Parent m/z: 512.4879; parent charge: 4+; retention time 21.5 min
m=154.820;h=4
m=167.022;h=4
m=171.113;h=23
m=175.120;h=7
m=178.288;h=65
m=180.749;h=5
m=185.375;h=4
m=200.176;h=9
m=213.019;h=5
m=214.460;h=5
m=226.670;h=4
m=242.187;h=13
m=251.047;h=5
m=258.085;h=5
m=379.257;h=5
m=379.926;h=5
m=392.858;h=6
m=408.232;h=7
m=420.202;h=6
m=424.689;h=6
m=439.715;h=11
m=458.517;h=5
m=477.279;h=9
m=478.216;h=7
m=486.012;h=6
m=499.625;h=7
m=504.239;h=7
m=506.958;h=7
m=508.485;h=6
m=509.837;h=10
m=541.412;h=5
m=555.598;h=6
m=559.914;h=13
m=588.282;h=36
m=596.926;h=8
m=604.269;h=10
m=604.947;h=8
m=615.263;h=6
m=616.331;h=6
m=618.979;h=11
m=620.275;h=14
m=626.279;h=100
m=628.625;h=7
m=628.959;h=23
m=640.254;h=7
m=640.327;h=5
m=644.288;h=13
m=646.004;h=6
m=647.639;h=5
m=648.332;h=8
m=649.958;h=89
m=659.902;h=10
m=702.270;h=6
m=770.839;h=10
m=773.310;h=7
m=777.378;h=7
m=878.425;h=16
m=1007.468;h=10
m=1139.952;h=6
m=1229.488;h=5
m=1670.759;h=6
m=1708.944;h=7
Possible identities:
  VAAQHSMM[Oxidation]PAETESEKER (prob. 60%)
  VAAQHSM[Oxidation]MPAETESEKER (prob. 40%)
The doubt is over which residue is modified.
Protein match: HTH-type transcriptional regulator AdiY (adiY, P33234)
Peaks accounted for under the best match: y16(3+) at 626.279 | y17(3+) at 649.958 | y10(2+) at 588.282 | b2 at 171.113 | y7 at 878.425 | y14(3+) at 559.914 | y7(2+) at 439.715 | y8 at 1007.468 | y13(2+) at 770.839 | y5 at 648.332 | y6 at 777.378 | y1 at 175.120 | y8(2+) at 504.239 | int(PAETES) at 615.263

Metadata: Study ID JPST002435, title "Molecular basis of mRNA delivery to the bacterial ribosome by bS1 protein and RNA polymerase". Species: Escherichia coli. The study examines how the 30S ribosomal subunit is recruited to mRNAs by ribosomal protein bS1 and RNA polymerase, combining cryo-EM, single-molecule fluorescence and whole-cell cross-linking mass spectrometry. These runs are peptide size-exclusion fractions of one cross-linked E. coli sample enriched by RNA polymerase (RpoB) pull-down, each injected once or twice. Digestion of the proteins employed trypsin. Instrument used: Orbitrap Fusion Lumos. Fragmentation used: HCD.